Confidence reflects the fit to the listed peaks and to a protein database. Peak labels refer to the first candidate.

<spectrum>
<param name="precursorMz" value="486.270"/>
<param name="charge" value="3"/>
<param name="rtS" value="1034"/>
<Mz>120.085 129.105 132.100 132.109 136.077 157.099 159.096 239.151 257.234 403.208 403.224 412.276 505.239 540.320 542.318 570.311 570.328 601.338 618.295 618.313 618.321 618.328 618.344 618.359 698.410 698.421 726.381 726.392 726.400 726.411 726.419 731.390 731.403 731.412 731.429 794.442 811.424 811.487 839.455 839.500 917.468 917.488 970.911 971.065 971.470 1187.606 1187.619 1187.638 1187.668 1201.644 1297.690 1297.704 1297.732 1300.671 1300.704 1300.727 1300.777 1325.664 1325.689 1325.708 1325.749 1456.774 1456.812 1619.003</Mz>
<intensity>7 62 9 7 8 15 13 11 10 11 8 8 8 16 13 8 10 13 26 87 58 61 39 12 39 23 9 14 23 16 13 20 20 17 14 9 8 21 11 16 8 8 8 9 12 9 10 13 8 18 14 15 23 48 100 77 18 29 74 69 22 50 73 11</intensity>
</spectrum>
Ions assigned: y1+ +I (132.100); y6+ (618.321); y7+ +L (731.403); y8+ +W (917.488); y10+ +RQ (1201.644); y11+ +V (1300.704); b2+ +GV (157.099); b5+ +VRQ (540.320); b6+ +W (726.400); b7+ +L (839.500); b10++ +SRG (570.328); b12+ +GE (1325.708); a6+ (698.410); p+ (1456.812); internal VRQW (570.311)
Leading candidate: GVVRQWLSRGGEI [99%]
PTMs: none
Elemental formula: C64H105N21O18
Theoretical neutral mass: 1455.7946 Da
Cleavages seen: 7 of 12
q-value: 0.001
Taxon: Homo sapiens
Measured neutral mass: 1455.788 Da
Residues whose order the peaks leave open: G1-V2, R4-Q5, S8-G10, G11-E12

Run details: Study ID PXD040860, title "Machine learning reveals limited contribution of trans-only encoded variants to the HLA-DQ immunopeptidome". Source organism: Homo sapiens. Experimental condition: run type: fraction series; strain: IHW09072; material: HLA-homozygous B lymphoblastoid cells; medium: RPMI with 15% fetal bovine serum and sodium pyruvate; extract: HLA-DQ-bound peptides (SPVL3 antibody affinity eluate); fraction: RP-HPLC fraction 23. The workflow contained no protease digestion step. Spectra from TripleTOF 5600.